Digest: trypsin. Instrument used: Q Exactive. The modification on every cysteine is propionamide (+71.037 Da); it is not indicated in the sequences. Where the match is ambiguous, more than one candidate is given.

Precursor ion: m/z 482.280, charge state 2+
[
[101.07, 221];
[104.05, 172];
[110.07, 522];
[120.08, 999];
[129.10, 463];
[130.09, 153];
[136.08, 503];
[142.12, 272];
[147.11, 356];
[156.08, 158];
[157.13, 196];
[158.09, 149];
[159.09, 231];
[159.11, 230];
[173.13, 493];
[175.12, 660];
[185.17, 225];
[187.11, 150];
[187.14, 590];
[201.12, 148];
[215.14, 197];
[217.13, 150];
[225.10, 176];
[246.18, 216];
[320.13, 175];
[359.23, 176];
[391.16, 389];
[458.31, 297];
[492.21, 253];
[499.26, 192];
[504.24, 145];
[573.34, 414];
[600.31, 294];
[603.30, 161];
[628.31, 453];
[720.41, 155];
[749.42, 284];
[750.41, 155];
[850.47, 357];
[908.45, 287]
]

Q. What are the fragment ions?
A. y1 = 147.11, y2 = 246.18, y7 = 749.42, y8 = 850.47, b2 = 215.14, y1-H2O = 129.10, y1-NH3 = 130.09, a2 = 187.14, int. GDF = 320.13, int. GDFA = 391.16, F immonium = 120.08

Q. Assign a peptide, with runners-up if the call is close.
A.
1. ITGDFAIVK, probability 98%

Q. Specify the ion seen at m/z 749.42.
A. It is y7 at m/z 749.42: the last 7 residues (GDFAIVK), charge 1+.

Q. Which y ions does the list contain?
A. y1, y2, y7 and y8.

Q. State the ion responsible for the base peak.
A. That peak, m/z 120.08, is F immonium: the immonium ion of phenylalanine.

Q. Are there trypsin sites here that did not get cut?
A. No.